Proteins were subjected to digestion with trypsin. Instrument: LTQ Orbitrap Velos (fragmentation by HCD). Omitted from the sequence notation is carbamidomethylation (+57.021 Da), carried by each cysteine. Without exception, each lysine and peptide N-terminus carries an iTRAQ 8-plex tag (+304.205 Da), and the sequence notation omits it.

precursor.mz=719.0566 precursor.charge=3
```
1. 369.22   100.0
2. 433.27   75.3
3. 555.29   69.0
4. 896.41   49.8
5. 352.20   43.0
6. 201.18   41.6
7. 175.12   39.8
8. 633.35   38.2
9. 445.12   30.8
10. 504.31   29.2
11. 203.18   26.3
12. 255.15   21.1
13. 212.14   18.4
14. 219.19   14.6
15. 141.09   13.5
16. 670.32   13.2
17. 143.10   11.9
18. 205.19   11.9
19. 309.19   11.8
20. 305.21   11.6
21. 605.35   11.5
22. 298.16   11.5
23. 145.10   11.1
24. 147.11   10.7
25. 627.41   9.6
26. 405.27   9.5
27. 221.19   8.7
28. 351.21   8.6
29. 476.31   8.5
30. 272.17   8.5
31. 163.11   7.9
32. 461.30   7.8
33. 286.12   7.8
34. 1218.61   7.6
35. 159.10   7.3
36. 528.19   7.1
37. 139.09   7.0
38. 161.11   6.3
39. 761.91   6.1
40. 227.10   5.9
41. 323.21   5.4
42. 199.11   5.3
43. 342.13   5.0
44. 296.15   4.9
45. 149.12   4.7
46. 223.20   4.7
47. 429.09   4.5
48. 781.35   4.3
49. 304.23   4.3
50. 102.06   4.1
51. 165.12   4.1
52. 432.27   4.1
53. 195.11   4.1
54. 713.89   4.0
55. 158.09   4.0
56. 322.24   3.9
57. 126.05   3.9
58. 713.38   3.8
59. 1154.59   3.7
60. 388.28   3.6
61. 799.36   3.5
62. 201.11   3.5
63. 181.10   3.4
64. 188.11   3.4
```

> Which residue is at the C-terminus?
Residue: arginine (R).

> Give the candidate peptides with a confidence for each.
QAEPPKPEDGEPPR - 0.99

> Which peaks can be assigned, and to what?
175.12 is y1; 272.17 is y2; 369.22 is y3; 555.29 is y5; 670.32 is y6; 799.36 is y7; 896.41 is y8; 713.38 is y10++; 761.91 is y11++; 433.27 is b1; 504.31 is b2; 633.35 is b3; 158.09 is y1-NH3; 255.15 is y2-NH3; 351.21 is y3-H2O; 352.20 is y3-NH3; 781.35 is y7-H2O; 405.27 is a1; 476.31 is a2; 605.35 is a3; 195.11 is internal-PP; 199.11 is internal-EP-CO; 227.10 is internal-EP; 342.13 is internal-PED; 528.19 is internal-PEDGE; 627.41 is internal-PPK; 102.06 is immonium E; 305.21 is whole tag; 713.89 is y10++ isotope

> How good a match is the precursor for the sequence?
From the calculated m/z, 719.0583, an error of -2.4 ppm follows.